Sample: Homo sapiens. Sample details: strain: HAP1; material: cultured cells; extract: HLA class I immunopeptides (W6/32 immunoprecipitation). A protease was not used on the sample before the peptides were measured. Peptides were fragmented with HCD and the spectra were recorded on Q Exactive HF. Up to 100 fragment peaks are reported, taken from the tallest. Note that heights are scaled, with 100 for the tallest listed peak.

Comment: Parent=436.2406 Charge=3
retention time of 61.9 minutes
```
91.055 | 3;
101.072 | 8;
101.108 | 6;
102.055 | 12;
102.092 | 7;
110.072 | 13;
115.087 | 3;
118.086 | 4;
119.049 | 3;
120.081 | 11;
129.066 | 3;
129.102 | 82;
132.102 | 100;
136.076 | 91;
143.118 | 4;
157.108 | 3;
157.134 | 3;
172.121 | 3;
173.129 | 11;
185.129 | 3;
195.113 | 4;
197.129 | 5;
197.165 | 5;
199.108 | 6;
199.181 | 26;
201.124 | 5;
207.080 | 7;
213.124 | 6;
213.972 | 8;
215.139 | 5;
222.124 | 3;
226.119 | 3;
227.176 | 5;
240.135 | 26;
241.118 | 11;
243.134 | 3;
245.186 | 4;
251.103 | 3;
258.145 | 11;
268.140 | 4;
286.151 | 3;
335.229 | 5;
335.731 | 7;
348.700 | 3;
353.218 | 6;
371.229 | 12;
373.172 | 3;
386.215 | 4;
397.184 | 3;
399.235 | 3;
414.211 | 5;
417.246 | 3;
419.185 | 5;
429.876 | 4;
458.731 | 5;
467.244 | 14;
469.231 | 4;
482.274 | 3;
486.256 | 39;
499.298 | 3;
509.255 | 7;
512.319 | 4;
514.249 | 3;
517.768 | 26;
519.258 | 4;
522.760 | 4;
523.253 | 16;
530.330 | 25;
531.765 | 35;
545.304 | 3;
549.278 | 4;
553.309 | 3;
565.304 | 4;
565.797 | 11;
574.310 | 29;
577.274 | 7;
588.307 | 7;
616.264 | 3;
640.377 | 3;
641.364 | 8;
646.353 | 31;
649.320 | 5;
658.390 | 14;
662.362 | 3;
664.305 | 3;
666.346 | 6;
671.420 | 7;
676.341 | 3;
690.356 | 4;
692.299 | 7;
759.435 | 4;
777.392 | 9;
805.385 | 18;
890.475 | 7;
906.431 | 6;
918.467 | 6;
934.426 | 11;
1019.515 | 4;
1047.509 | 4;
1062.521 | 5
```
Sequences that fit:
* KEIDYQRELL - very high
Modifications: none | Mass error: +5.4 ppm | Explained intensity: 51% | Cleavages seen: 8 of 9 | Protein match: U3 small nucleolar RNA-associated protein 15 homolog (UTP15, Q8TED0) | Residues: 472-481 | Organism: Homo sapiens | Precursor neutral mass: 1305.700 Da | Residues the ladder does not order: K1-E2
Fragment assignments:
132.102 y1
245.186 y2
530.330 y4
658.390 y5
258.145 b2
371.229 b3
486.256 b4
649.320 b5
467.244 b7++
1062.521 b8
531.765 b8++
588.307 b9++
227.176 y2-H2O
512.319 y4-H2O
640.377 y5-H2O
641.364 y5-NH3
918.467 y7-H2O
240.135 b2-H2O
241.118 b2-NH3
353.218 b3-H2O
469.231 b4-NH3
458.731 b7-NH3++
522.760 b8-H2O++
523.253 b8-NH3++
101.108 a1
215.139 int EI-CO
243.134 int EI
268.140 int RE-H2O
286.151 int RE
399.235 int REL
414.211 int QRE
577.274 int YQRE
101.072 Q immonium
102.055 E immonium
136.076 Y immonium